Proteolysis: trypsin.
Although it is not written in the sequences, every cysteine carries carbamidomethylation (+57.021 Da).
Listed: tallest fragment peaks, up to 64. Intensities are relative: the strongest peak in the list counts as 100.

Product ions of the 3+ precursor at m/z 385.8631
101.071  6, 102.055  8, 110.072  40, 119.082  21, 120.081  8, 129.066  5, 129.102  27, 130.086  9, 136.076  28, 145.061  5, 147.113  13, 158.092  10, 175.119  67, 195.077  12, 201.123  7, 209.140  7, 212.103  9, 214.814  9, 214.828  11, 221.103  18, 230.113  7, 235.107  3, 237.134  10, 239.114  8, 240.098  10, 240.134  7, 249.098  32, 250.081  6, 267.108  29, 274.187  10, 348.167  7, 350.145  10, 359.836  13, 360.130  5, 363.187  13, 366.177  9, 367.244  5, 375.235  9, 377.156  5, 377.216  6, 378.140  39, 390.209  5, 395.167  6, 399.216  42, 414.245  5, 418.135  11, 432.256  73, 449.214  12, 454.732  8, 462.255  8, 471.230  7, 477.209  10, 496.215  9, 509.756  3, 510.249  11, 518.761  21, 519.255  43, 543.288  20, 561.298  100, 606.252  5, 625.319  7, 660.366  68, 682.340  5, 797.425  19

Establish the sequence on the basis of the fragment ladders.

The 3+ precursor ion, m/z 385.8631, has neutral mass 1154.567 Da.

The y ladder begins at 19.018 (water plus a proton) and is read from the C-terminus:
y1 175.119: +156.101 = R
y2 274.187: +99.068 = V
y3 375.235: +101.048 = T
y4 432.256: +57.021 = G
y5 561.298: +129.042 = E
y6 660.366: +99.068 = V
y7 797.425: +137.059 = H
From the final y ion to the whole peptide (MH+): 358.15 = unidentified residues

b ladder, starting at 1.007 for a proton, read from the N-terminus:
b2 230.113: +229.106 = a gap consistent with Q + T
b4 496.215: +266.102 = a gap consistent with E + H

Given the precursor mass, the b ion at 230.113 and the y ion at 797.425 break bonds that are 129.04 apart: E

The steps fix (229.106 Da)EHVEGTVR, where a mass stands for residues that they leave open.

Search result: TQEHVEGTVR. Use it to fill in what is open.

- TQ: calculated 229.106, observed 229.106
Calculated mass 1154.568 Da; observed 1154.567 Da.

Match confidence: high
Peak identities: 175.119 = y1, 274.187 = y2, 375.235 = y3, 432.256 = y4, 561.298 = y5, 660.366 = y6, 797.425 = y7, 399.216 = y7++, 230.113 = b2, 496.215 = b4, 158.092 = y1-NH3, 414.245 = y4-H2O, 543.288 = y5-H2O, 390.209 = y7-H2O++, 454.732 = y8-H2O++, 518.761 = y9-H2O++, 519.255 = y9-NH3++, 212.103 = b2-H2O, 240.098 = b4-NH3++, 201.123 = int(TV), 209.140 = int(HV-CO), 237.134 = int(HV), 239.114 = int(EH-CO), 249.098 = int(EH-H2O), 267.108 = int(EH), 348.167 = int(EHV-H2O), 366.177 = int(EHV), 377.156 = int(QEH-H2O), 395.167 = int(QEH), 101.071 = immonium Q, 102.055 = immonium E, 110.072 = immonium H